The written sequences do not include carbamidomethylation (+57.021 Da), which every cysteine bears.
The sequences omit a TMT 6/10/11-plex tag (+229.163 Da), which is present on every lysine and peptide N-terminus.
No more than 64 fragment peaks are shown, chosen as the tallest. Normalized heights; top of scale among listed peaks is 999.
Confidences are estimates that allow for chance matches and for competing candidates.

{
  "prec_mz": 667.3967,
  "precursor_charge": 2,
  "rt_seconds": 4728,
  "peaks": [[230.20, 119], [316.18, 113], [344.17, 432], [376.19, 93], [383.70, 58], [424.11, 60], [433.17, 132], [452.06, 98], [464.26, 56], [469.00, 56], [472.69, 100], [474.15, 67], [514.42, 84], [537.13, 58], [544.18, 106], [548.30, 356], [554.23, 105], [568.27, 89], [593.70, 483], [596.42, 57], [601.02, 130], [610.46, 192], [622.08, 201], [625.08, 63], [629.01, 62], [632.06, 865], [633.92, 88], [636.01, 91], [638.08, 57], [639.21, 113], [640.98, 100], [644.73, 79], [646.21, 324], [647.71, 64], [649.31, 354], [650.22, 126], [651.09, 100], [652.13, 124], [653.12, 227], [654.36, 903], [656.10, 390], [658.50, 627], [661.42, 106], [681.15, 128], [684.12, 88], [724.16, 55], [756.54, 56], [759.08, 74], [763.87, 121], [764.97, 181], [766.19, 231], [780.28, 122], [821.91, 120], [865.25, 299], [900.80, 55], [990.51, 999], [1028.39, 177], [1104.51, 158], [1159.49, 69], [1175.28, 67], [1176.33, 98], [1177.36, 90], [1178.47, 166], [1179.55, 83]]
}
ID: NPLVLVYMR
Match confidence: 0.99
Elemental formula: C59[13C]4H105N14[15N]O14S; Theoretical neutral mass: 1332.7791 Da; Matched intensity: 34%; Bond coverage: 7 of 8; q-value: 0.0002; Precursor neutral mass: 1332.779 Da; Order not shown by the fragments: P2-L3
Fragment annotation: a1 316.18 | b1 344.17 | b2-NH3 424.11 | y3-NH3 452.06 | y3 469.00 | b3-NH3 537.13 | b3 554.23 | y4 568.27 | a4 625.08 | b4 653.12 | precursor-H2O++ 658.50 | y5 681.15 | b5 766.19 | y6 780.28 | b6 865.25 | y8 990.51 | b7 1028.39 | b8 1159.49

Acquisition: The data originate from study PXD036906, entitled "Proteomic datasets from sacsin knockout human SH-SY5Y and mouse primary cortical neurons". The sample analysed here came from Mus musculus. Enzymatic digestion was performed using trypsin. Precursor fragmentation: CID. Fragment m/z values are accurate only to about 0.5.